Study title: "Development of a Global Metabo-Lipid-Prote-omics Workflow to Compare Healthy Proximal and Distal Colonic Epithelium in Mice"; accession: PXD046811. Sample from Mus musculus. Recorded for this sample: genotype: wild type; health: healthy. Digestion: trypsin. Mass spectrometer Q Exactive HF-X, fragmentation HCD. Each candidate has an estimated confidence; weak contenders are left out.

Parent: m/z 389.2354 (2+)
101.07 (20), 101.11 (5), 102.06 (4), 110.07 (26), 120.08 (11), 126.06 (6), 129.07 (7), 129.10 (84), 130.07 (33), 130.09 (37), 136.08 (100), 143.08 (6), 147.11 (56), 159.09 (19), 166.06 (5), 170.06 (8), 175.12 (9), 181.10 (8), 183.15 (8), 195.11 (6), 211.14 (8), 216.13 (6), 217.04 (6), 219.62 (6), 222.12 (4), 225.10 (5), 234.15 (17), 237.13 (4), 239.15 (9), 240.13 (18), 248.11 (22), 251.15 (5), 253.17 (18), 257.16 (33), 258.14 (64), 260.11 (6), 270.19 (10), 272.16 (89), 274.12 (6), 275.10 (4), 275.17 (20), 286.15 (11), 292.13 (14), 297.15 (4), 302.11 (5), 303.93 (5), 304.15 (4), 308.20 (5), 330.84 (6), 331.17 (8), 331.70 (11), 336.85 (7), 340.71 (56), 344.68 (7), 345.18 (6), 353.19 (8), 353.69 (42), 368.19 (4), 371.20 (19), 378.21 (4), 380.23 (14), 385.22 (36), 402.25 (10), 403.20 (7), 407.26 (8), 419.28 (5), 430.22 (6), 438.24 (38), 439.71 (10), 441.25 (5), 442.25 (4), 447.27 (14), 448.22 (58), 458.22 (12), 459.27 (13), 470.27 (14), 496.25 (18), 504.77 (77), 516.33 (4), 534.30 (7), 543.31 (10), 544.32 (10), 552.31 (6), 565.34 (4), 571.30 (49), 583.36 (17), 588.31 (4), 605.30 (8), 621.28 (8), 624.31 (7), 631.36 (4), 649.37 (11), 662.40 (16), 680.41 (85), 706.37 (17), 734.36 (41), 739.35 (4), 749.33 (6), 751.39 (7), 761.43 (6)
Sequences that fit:
1. PPLVHSK (99%)
PTMs: none; Calculated monoisotopic mass: 776.4545 Da; Precursor mass error: +2.3 ppm; Intensity explained: 30%; Neutral mass: 776.456 Da; Cleavage: one end was not made by the enzyme; Residues whose order the peaks leave open: none
Assignments:
imm(K): 101.11
imm(H): 110.07
y1-H2O: 129.10
y1-NH3: 130.09
y1: 147.11
b2: 195.11
y2-H2O: 216.13
y2: 234.15
b3: 308.20
y6-H2O 2+: 331.70
y6 2+: 340.71
y3-H2O: 353.19
y3: 371.20
prec-H2O 2+: 380.23
b4: 407.26
PLVH internal: 447.27
y4: 470.27
PLVHS internal: 534.30
b5: 544.32
y5: 583.36
b6: 631.36
y6-H2O: 662.40
y6: 680.41